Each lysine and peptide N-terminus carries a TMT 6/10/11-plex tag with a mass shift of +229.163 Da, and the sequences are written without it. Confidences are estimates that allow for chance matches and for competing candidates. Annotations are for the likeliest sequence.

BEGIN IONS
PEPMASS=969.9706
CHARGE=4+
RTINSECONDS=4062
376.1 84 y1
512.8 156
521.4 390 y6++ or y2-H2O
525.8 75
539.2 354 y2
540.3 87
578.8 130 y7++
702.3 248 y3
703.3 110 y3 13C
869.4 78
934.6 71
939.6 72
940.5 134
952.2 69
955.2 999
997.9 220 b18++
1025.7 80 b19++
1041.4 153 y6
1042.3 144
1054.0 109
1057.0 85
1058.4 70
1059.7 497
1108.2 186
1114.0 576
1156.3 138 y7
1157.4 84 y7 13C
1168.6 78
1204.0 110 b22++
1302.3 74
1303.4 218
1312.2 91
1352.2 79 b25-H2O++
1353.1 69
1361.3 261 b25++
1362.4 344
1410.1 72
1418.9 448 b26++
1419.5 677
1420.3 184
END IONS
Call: QLSQATAAATN[Ammonia-loss]HTTDNGVGPEEESVDPNQYYK
Confidence: very low
Next best: QLSQATAAATNHTTDN[Ammonia-loss]GVGPEEESVDPNQYYK - very low; QLSQ[Ammonia-loss]ATAAATNHTTDNGVGPEEESVDPNQYYK - very low
Precursor neutral mass: 3875.853 Da

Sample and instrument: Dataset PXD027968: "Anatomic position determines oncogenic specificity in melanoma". In terms of species, the sample is from Homo sapiens. Sample details: strain: WM3918; material: melanoma cells; genotype: CRKL overexpression; extract: anti-V5 immunoprecipitation; multiplexed groups: V5-tagged CRKL bait (6 replicates) and untagged CRKL control (5 replicates). Proteins were proteolysed with trypsin. The fragmentation method was CID, and the measurements were made on Orbitrap Fusion Lumos. Fragment masses are of low resolution, good to about 0.5 m/z.